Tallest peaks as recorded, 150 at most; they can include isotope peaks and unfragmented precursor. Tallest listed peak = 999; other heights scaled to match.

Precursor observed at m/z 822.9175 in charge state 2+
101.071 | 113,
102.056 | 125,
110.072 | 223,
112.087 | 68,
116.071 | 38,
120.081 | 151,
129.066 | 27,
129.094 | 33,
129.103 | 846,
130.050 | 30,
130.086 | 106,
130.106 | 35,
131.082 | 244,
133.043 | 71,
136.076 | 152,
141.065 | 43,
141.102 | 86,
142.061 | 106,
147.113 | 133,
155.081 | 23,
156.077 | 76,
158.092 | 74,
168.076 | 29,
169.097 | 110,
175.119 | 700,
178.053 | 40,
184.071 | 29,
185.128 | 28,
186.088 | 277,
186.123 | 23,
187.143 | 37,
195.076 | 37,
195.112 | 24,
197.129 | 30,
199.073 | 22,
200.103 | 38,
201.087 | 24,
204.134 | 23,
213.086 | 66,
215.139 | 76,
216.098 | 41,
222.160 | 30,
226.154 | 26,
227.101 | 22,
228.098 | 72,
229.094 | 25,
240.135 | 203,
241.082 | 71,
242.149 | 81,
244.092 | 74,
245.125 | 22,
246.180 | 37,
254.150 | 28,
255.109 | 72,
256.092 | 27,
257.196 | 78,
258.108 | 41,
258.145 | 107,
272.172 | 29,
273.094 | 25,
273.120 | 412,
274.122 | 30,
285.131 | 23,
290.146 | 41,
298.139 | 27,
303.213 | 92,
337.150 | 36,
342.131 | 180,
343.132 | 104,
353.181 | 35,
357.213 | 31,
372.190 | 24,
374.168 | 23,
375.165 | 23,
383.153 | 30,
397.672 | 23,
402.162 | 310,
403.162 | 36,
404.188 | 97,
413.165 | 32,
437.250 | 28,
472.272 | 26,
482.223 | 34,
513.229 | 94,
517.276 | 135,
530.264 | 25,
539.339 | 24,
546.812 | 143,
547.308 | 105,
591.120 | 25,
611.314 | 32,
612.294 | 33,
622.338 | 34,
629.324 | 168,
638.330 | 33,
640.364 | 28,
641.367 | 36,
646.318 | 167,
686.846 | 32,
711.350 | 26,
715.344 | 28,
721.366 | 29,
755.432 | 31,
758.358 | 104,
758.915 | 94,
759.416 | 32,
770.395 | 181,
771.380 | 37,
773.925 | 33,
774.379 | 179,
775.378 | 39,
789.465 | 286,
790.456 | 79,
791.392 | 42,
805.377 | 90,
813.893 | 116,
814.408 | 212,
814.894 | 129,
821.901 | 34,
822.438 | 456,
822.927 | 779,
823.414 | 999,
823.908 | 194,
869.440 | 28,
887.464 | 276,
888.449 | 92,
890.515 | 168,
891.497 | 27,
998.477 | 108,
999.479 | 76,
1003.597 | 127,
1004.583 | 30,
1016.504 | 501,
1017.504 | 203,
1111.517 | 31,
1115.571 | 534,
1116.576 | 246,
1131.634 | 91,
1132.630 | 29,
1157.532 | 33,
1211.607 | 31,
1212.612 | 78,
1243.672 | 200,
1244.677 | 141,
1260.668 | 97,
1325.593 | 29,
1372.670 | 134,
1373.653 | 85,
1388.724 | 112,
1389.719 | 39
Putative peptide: (+57.02)-TNEKVELQELNDR [medium]
Neutral mass: 1643.820 Da
What each peak is: 101.07 = Imm-Q; 102.06 = Imm-E; 112.09 = Imm-R-NH3; 131.08 = a_1; 158.09 = y_1-NH3; 175.12 = y_1; 216.10 = NE-CO internal; 240.14 = EK-H2O internal; 242.15 = LQ internal; 244.09 = NE internal; 245.13 = a_2; 255.11 = b_2-H2O; 256.09 = b_2-NH3; 258.11 = QE internal; 258.15 = EK internal; 273.12 = b_2; 274.12 = b_2 isotope; 290.15 = y_2; 357.21 = EKV internal; 372.19 = NEK internal; 374.17 = a_3; 402.16 = b_3; 403.16 = b_3 isotope; 404.19 = y_3; 513.23 = b_4-NH3; 517.28 = y_4; 530.26 = b_4; 611.31 = b_5-H2O; 612.29 = b_5-NH3; 622.34 = y_10++; 629.32 = b_5; 646.32 = y_5; 686.85 = y_11++; 758.36 = b_6; 774.38 = y_6; 775.38 = y_6 isotope; 813.89 = parent-H2O++; 814.41 = parent-NH3++; 869.44 = y_7-H2O; 887.46 = y_7; 998.48 = y_8-H2O; 999.48 = y_8-H2O isotope; 1016.50 = y_8; 1017.50 = y_8 isotope; 1111.52 = b_9-NH3; 1115.57 = y_9; 1116.58 = y_9 isotope; 1243.67 = y_10; 1244.68 = y_10 isotope

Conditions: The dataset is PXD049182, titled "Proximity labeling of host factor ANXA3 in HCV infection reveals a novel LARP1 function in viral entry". SILAC-labeled Huh7.5 cells, biotin labeling, streptavidin pull-down of mixed light/heavy lysates, SDS-PAGE and in-gel trypsin digestion; nanoAcquity C18 60 min gradient, Q Exactive DDA top15 HCD. Conditions of this sample: organism: Homo sapiens; hepatitis C virus; strain: Huh7.5; material: cell lysate streptavidin pull-down; extract: biotinylated proteins, streptavidin enrichment, in-gel trypsin digest. Enzymatic digestion was performed using trypsin. Fragmentation was carried out by HCD, with Q Exactive as the instrument.